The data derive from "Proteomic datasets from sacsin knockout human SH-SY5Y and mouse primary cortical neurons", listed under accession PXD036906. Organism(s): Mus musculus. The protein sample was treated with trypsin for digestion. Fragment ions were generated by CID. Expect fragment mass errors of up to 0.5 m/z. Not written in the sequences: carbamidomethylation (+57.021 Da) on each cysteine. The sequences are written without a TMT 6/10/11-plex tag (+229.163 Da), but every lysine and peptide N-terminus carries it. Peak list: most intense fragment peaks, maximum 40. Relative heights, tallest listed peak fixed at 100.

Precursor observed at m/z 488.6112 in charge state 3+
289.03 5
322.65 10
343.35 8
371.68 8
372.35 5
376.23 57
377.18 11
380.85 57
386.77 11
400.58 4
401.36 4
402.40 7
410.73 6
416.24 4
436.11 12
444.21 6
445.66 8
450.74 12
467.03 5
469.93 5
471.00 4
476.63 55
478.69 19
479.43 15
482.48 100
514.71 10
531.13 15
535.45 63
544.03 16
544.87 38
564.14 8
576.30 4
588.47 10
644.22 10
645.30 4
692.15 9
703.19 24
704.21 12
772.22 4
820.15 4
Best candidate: STILQQQFNR
Certainty: almost certain
Modifications: only the fixed ones
Elemental formula: C61[13C]4H107N18[15N]O19
Monoisotopic mass: 1462.8095 Da
Precursor error: +1.5 ppm
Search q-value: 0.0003
Protein match: Talin-2 (Tln2, Q71LX4)
Protein positions: 433-442
Observed mass: 1462.812 Da
Residues the ladder does not order: S1-I3, N9-R10
Marked peaks:
m/z 322.65: b4^2
m/z 386.77: b5^2
m/z 410.73: y6^2
m/z 436.11: y3
m/z 450.74: b6^2
m/z 467.03: y7^2
m/z 482.48: precursor-H2O^3
m/z 514.71: b7^2
m/z 531.13: b3
m/z 564.14: y4
m/z 588.47: b8^2
m/z 644.22: b4
m/z 692.15: y5
m/z 772.22: b5
m/z 820.15: y6